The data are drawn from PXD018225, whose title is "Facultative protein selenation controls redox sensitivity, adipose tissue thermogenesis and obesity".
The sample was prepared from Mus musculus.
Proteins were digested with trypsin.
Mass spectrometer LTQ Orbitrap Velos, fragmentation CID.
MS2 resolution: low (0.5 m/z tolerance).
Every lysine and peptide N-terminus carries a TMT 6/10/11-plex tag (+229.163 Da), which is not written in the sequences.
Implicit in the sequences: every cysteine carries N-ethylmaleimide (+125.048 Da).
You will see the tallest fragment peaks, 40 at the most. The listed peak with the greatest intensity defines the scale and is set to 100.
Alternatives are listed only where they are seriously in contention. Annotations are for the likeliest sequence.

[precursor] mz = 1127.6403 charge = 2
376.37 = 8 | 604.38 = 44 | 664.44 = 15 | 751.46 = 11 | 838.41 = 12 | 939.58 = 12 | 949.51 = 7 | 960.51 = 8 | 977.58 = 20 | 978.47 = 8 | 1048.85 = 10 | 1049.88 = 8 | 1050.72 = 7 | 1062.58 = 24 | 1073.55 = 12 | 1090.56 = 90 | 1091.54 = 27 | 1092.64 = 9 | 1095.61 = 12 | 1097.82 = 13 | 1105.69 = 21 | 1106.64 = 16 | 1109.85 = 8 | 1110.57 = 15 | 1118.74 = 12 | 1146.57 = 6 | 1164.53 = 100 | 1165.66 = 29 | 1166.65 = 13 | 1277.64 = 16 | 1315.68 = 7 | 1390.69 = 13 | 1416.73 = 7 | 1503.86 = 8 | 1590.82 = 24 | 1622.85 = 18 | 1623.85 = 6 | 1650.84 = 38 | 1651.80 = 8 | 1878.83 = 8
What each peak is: y1 = 376.37, y3 = 604.38, y4 = 751.46, y5 = 838.41, y6 = 939.58, y8 = 1164.53, y9 = 1277.64, y10 = 1390.69, y12 = 1590.82, b3 = 664.44, b6 = 977.58, b7 = 1090.56, b9 = 1315.68, b10 = 1416.73, b11 = 1503.86, b12 = 1650.84, b14 = 1878.83, y8-18 = 1146.57, b6-17 = 960.51, b7-17 = 1073.55, a6 = 949.51, a7 = 1062.58, a12 = 1622.85, precursor-18^2+ = 1118.74, b6 iso1 = 978.47, b7 iso1 = 1091.54, y8 iso1 = 1165.66, b12 iso1 = 1651.80
Likeliest peptide: YRDTVLLPQTSFPMK 99%
PTMs: only the fixed ones; Molecular formula: C98[13C]8H170N22[15N]2O27S; Intensity explained: 81%; Bond coverage: 9 of 14; From protein: Isoleucine--tRNA ligase, mitochondrial (Iars2, Q8BIJ6)